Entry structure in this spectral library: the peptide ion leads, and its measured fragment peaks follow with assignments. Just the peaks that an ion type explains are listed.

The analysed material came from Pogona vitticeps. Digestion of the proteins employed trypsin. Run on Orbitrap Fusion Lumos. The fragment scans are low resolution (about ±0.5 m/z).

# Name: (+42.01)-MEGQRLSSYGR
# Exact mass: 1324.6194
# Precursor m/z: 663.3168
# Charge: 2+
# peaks
[1151.6, 33](b10) [1135.5, 24](y10-NH3) [1123.6, 5](a10) [1094.6, 25](b9)
[1066.6, 13](a9) [949.5, 11](y8-NH3) [931.5, 23](b8) [913.6, 9](b8-H2O)
[903.6, 8](a8) [844.5, 17](b7) [821.5, 23](y7-NH3) [757.3, 11](b6)
[682.5, 33](y6) [654.5, 76](p-H2O²⁺) [644.4, 18](b5) [626.3, 5](b5-H2O)
[569.3, 30](y5) [512.5, 100](y9²⁺) [482.4, 13](y4) [395.3, 7](y3)
[378.3, 5](y3-NH3) [360.2, 5](b3) [303.2, 7](b2) [232.3, 6](y2)
[215.2, 7](y2-NH3) [175.2, 13](y1) [174.1, 7](b1)
$$$$
Assignment confidence: firm, 99%